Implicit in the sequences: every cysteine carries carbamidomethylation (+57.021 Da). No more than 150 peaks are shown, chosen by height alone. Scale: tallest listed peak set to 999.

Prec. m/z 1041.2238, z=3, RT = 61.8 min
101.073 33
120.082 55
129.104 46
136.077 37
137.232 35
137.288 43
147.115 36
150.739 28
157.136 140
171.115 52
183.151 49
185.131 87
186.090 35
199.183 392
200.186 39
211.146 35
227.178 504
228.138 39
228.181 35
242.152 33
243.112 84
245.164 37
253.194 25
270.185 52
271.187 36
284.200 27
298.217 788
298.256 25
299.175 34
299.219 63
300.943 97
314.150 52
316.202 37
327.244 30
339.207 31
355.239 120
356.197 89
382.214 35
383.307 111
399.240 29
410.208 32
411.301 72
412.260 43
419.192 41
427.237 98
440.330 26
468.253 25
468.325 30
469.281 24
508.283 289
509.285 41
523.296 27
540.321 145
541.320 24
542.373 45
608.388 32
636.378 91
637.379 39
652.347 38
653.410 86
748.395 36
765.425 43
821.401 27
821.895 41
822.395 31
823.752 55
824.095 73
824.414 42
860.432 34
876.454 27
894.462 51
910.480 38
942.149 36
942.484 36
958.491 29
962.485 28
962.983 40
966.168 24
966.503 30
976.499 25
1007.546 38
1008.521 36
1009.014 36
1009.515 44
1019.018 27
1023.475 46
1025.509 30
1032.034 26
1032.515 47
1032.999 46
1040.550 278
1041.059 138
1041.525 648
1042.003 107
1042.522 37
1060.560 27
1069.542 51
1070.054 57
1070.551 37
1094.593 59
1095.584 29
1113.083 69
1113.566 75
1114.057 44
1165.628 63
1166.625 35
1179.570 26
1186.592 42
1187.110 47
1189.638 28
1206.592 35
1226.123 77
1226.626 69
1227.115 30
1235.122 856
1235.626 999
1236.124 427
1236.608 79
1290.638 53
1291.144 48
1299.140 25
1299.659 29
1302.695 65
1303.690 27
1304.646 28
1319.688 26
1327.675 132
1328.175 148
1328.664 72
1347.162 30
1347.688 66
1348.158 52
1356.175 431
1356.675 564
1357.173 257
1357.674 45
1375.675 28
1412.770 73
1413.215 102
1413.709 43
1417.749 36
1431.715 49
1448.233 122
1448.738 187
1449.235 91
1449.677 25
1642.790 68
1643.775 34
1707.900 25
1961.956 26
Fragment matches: y1 +K 147.115; y4 +PYT 508.283; y5 +K 636.378; y6 +E 765.425; y7 +E 894.462; y8 +I 1007.546; y9 +S 1094.593; y10 +A 1165.628; y11 +H 1302.695; y12 +E 1431.715; y14 +YL 1707.900; y16++ +SE 962.485; y17++ +L 1019.018; y18++ +T 1069.542; y19++ +S 1113.083; y20++ +F 1186.592; y21++ +P 1235.122; y22++ +Q 1299.140; y23++ +G 1327.675; y24++ +G 1356.175; y25+++ +I 942.149; y26++ +A 1448.233; b2 +LI 227.178; b3 +A 298.217; b4 +I 411.301; b5 +G 468.325; b7 +GQ 653.410; y1-H2O 129.104; y6-NH3 748.395; y7-H2O 876.454; y18-H2O++ 1060.560; y21-H2O++ 1226.123; y22-NH3++ 1290.638; y24-H2O++ 1347.162; b25-NH3++ 1347.688; a2 199.183; a4 383.307; a5 440.330; int IA-CO 157.136; int IG 171.115; int IA 185.131; int GQ 186.090; int IGG 228.138; int AIG 242.152; int GGQ 243.112; int AIGG 299.175; int IAIG 355.239; int IGGQ 356.197; Q immonium 101.073; F immonium 120.082; Y immonium 136.077; a2 isotope 200.186; b2 isotope 228.181; b3 isotope 299.219; y4 isotope 509.285; y5 isotope 637.379; y25+++ isotope 942.484; y16++ isotope 962.983; y10 isotope 1166.625; y21-H2O++ isotope 1226.626; y21++ isotope 1235.626; y21++ 2nd isotope 1236.124; y22-NH3++ isotope 1291.144; y11 isotope 1303.690; y23++ isotope 1328.175; y24++ isotope 1356.675; y24++ 2nd isotope 1357.173; y24++ 3rd isotope 1357.674; y26++ isotope 1448.738; y26++ 2nd isotope 1449.235
Shortlist:
* LIAIGGQPFSTLSEYLEHASIEEKPYTK 99%
Modifications: none | Theoretical neutral mass: 3120.6019 Da | Precursor mass error: +15.3 ppm | Explained intensity: 67% | Cleavages seen: 22 of 27 | Organism: Carnobacterium maltaromaticum | Measured neutral mass: 3120.650 Da | Residues whose order the peaks leave open: S13-E14, Y15-L16, P25-T27

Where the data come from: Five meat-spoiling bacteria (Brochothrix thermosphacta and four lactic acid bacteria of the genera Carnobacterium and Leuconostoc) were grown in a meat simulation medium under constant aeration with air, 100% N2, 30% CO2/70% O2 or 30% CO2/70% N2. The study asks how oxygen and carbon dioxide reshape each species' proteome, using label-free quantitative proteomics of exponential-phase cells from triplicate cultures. Proteins were digested with trypsin. Instrument: Q Exactive HF-X (fragmentation by HCD).